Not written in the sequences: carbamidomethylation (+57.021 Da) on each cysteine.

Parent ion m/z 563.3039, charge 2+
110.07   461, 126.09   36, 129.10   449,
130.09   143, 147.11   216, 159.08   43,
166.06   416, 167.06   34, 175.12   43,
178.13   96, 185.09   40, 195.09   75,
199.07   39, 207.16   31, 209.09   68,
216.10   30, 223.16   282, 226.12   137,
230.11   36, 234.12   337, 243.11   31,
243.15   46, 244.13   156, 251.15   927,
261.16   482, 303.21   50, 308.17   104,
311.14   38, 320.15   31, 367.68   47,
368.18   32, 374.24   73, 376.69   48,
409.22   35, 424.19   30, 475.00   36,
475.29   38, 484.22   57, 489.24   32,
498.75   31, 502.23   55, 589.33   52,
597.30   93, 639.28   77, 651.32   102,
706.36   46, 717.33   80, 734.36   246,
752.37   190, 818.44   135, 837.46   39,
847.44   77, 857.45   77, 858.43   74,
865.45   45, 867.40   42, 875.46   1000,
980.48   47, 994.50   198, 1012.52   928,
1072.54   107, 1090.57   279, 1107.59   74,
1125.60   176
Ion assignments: y1 +K (147.11) | y2 +N (261.16) | y3 +I (374.24) | y4 +T (475.29) | y5 +N (589.33) | y7 +TQ (818.44) | y8 +G (875.46) | y9 +H (1012.52) | b2 +LH (251.15) | b3 +G (308.17) | b4 +T (409.22) | b6 +QN (651.32) | b7 +T (752.37) | b7^2+ (376.69) | b8 +I (865.45) | y1-18 (129.10) | y1-17 (130.09) | y2-18 (243.15) | y2-17 (244.13) | y8-18 (857.45) | y8-17 (858.43) | y9-18 (994.50) | b7-18 (734.36) | b7-18^2+ (367.68) | b7-17^2+ (368.18) | b8-18 (847.44) | a2 (223.16) | a8 (837.46) | precursor (1125.60) | int(GT) (159.08) | int(HG) (195.09) | int(NT) (216.10) | int(TQ) (230.11) | int(QN) (243.11) | int(HGTQ) (424.19) | H immonium (110.07)
Call: LHGTQNTINK
Conf.: high, 99%
Mods: none
Error: -0.5 ppm
Intensity explained: 74%
Bonds covered: 9 of 9
Protein match: Avidin (AVD, P02701)
Residues: 73-82
Organism: Gallus gallus
Observed mass: 1124.593 Da
Cleavage: one end was not made by the enzyme
Order taken from the database: none

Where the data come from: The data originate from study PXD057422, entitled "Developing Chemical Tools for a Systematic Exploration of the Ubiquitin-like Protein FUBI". The sample originates from Homo sapiens. Recorded for this sample: strain: HEK293T; material: cell lysate pulldown; extract: neutravidin affinity pulldown. For digestion, trypsin was used. Mass spectrometer: Orbitrap Exploris 480. Multiply charged fragments may be listed at their singly charged m/z, since the data were charge-deconvoluted.